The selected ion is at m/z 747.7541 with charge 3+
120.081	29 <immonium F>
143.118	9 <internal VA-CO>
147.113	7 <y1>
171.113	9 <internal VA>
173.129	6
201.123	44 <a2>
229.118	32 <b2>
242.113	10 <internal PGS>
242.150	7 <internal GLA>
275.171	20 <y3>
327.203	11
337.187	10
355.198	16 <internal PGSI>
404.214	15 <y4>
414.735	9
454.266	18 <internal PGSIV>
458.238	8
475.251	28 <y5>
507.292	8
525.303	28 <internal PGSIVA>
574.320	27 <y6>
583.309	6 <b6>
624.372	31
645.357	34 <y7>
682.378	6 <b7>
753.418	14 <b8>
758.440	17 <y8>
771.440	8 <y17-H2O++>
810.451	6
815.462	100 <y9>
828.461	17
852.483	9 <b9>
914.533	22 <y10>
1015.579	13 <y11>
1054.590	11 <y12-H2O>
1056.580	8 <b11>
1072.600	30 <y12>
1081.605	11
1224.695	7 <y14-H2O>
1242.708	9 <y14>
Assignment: VEPGSIVAVFGLGTVGLAVAEGAK
Certainty: secure, 99%
Modifications: none
Calculated monoisotopic mass: 2240.2416 Da
Precursor mass error: -0.5 ppm
Bond coverage: 18 of 23
Protein: S-(hydroxymethyl)glutathione dehydrogenase (ADH3, D2Y3F4)
Protein's organism: Solanum lycopersicum
Observed mass: 2240.240 Da
Residues whose order the peaks leave open: V1-E2, P3-I6, G22-A23

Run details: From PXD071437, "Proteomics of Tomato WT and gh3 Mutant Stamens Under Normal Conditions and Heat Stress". The biological material was derived from Solanum lycopersicum. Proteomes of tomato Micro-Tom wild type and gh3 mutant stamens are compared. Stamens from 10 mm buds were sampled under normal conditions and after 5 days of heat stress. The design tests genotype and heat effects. Protease used: trypsin. The peptides were measured on Q Exactive.